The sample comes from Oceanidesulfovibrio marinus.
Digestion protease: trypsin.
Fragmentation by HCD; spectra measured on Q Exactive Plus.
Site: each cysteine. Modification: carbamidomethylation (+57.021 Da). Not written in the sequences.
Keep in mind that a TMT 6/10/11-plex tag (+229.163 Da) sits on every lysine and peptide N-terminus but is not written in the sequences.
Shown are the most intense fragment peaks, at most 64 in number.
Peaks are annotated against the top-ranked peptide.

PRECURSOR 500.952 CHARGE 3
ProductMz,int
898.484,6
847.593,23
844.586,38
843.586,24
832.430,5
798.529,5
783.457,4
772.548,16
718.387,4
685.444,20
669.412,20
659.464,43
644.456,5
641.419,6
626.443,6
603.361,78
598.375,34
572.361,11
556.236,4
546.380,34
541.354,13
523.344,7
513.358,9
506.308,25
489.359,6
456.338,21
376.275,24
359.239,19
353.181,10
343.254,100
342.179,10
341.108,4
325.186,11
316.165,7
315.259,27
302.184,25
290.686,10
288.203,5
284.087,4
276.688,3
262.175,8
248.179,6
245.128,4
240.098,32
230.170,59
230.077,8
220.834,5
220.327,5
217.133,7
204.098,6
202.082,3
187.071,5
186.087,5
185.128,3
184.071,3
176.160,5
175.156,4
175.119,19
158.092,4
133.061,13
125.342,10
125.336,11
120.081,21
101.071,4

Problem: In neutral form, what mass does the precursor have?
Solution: With 1.00728 as the proton mass, (m/z − 1.00728) × 3 = 1499.834 Da.

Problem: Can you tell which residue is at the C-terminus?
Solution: R (arginine).

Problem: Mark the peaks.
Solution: 175.119 y1 | 288.203 y2 | 359.239 y3 | 506.308 y4 | 603.361 y5 | 302.184 y5 2+ | 718.387 y6 | 832.430 y7 | 343.254 b1 | 541.354 b3 | 598.375 b4 | 669.412 b5 | 783.457 b6 | 898.484 b7 | 158.092 y1-NH3 | 523.344 b3-H2O | 315.259 a1 | 513.358 a3 | 641.419 a5 | 185.128 internal AL | 186.087 internal AN | 202.082 internal ND-CO | 217.133 internal PF-CO | 230.077 internal ND | 245.128 internal PF | 316.165 internal PFA | 556.236 internal PTGAND | 120.081 immonium F | 230.170 whole tag

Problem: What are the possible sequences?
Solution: IPTGANDPFALR, 99%

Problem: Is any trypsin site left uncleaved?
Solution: None present.

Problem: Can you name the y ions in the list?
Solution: y1, y2, y3, y4, y5, y6 and y7.